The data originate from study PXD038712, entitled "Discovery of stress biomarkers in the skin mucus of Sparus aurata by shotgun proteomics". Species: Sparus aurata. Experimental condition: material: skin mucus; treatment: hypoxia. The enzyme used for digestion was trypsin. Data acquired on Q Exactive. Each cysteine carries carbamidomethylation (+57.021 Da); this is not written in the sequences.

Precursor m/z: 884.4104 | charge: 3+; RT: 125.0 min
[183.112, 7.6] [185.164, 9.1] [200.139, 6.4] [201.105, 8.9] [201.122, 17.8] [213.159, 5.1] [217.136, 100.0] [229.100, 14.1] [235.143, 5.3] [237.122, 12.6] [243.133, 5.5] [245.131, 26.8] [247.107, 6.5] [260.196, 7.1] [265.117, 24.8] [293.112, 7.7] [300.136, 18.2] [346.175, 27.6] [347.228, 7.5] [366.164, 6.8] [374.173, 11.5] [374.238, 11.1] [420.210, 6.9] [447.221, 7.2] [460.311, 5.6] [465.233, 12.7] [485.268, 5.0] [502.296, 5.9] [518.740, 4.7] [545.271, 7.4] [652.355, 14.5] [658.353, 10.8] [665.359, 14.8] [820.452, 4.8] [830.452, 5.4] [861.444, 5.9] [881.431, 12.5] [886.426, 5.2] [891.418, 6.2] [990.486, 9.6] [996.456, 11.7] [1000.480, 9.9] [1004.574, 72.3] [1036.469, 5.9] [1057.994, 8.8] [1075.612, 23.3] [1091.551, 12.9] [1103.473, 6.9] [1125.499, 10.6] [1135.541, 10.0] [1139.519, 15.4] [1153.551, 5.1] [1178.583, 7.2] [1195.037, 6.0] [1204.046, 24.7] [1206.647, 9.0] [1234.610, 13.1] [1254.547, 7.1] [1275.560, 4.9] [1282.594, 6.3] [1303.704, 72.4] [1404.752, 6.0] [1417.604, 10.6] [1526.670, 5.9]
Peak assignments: y2 at 260.20, y3 at 374.24, y4 at 502.30, y5 at 665.36, y7 at 881.43, y8 at 996.46, y9 at 1125.50, y10 at 1254.55, y11 at 1417.60, y14 2+ at 886.43, y16 2+ at 1000.48, y17 2+ at 1057.99, y19 2+ at 1204.05, b2 at 245.13, b3 at 374.17, b8 at 1036.47, b8 2+ at 518.74, b9 at 1135.54, b10 at 1234.61, y4-NH3 at 485.27, y19-H2O 2+ at 1195.04, a2 at 217.14, a3 at 346.18, internal IE at 243.13, internal EY-CO at 265.12, internal EY at 293.11
Leading candidate: MIEYDIDRVVYEEDSEYQNIK
Certainty: firm
Modifications: none
Monoisotopic mass: 2650.2109 Da
Precursor mass error: -0.6 ppm
Share of listed intensity explained: 45%
Bond coverage: 16 of 20
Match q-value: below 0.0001
Order not shown by the fragments: M1-I2, I6-D7, S15-E16, I20-K21
Likely also present: VTYTPMAPGNYLISIK/2 at m/z 884.47, with b2 at 201.12, y3 at 347.23, y4 at 460.31, b4 at 465.23, y9 at 1004.57, y10 at 1075.61, y11 at 1206.65, y12 at 1303.70, y13 at 1404.75